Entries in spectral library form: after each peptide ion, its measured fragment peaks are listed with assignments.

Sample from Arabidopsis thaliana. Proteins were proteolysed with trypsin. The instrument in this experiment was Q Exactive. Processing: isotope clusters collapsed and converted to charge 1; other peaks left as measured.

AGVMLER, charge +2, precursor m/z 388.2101
129.065: 44 b2; 129.102: 78; 147.112: 52; 155.117: 43; 159.091: 33; 171.075: 24; 173.127: 240; 175.118: 179 y1;
183.112: 29; 185.164: 36; 189.086: 25; 199.179: 115; 200.138: 24 a3; 201.122: 82; 203.120: 46; 217.081: 25;
217.136: 35; 228.133: 78 b3; 261.154: 30; 287.131: 72 y2-NH3; 304.160: 58 y2; 306.158: 85; 355.067: 45; 374.237: 31;
417.243: 342 y3; 435.200: 31; 460.310: 29; 461.269: 46; 531.256: 34 y4-NH3; 532.216: 28; 548.284: 999 y4; 549.242: 208;
559.379: 55; 562.318: 44; 574.353: 160; 647.350: 151 y5; 662.325: 185; 662.379: 36; 674.403: 73; 704.372: 312 y6
Conf.: high

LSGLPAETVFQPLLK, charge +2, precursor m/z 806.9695
121.531: 43; 145.045: 39; 169.097: 61 internal-PA; 171.640: 40; 178.817: 39; 183.278: 43; 183.286: 45; 186.267: 46;
201.121: 50 b2; 214.548: 47; 231.561: 109; 240.133: 192 b3-H2O; 275.207: 561; 311.125: 100; 343.232: 337; 348.960: 62;
416.179: 59; 435.084: 72; 457.082: 58; 470.331: 211 y4; 593.239: 69; 604.501: 63; 621.853: 82 y11²⁺; 673.893: 98;
678.398: 67 y12²⁺; 945.570: 116 y8; 1042.605: 87; 1074.610: 72 y9; 1145.655: 81 y10; 1176.514: 83; 1242.702: 999 y11; 1348.039: 92;
1586.029: 81
Conf.: high

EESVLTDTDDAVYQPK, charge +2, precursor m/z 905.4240
185.163: 22; 187.106: 36 internal-SV; 213.085: 24; 226.154: 34 y2-H2O; 231.096: 62 a2; 241.081: 62 b2-H2O; 244.164: 318 y2; 259.090: 117 b2;
276.979: 25; 294.179: 23; 310.101: 75; 321.857: 23; 328.112: 376 b3-H2O; 346.122: 190 b3; 355.196: 43 y3-NH3; 372.222: 57 y3;
381.175: 245; 383.337: 25; 399.186: 67; 409.170: 165; 417.196: 32; 427.180: 270 b4-H2O; 535.286: 190 y4; 540.264: 72 b5-H2O;
558.271: 29 b5; 634.352: 36 y5; 685.235: 25; 705.389: 53 y6; 820.417: 54 y7; 865.849: 59; 874.895: 45; 935.443: 34 y8;
1036.487: 216 y9; 1068.896: 31; 1109.088: 29; 1129.421: 29; 1151.513: 216 y10; 1215.836: 30; 1252.562: 999 y11; 1365.644: 539 y12
Conf.: high